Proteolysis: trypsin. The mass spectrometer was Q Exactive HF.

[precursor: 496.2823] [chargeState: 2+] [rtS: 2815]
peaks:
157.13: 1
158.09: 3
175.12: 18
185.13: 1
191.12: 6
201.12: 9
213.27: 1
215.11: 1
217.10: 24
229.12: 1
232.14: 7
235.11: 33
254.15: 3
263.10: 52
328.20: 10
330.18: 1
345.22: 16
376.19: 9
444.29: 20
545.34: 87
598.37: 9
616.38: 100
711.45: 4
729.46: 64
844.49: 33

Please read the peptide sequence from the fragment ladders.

The precursor m/z of 496.2823 at charge 2+ translates to a neutral mass of 990.550 Da.

For the y series, read from the C-terminus and start from water plus a proton (19.018):
y1 175.12: +156.10 = R
y2 232.14: +57.02 = G
y3 345.22: +113.08 = L/I
y5 545.34: +200.12 = a gap that could be L/I + S, or T + V
y6 616.38: +71.04 = A
y7 729.46: +113.08 = L/I
y8 844.49: +115.03 = D
Between the last y ion and the whole peptide (MH+): 147.07 = F

b ions in order from the N-terminus, measured from a proton (1.007):
b2 263.10: +262.09 = a gap that could be D + F, or M + M
b3 376.19: +113.09 = L/I

Partial sequence: FDLA(200.12 Da)LGR. L stands for leucine or isoleucine, which have the same mass.

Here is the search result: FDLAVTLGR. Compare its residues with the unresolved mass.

- VT: calculated 200.116, observed 200.12
Peptide mass: 990.550 Da (calculated).

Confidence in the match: strong, 85%
Could also be: FDLATVLGR [very weak, 15%]
Matched peaks (first sequence):
616.38,y6
545.34,y5
729.46,y7
263.10,b2
844.49,y8
235.11,a2
175.12,y1
345.22,y3
328.20,y3-NH3
376.19,b3
598.37,y6-H2O
201.12,VT internal
232.14,y2
711.45,y7-H2O
158.09,y1-NH3
157.13,LA-CO internal
215.11,y2-NH3
229.12,DL internal
185.13,LA internal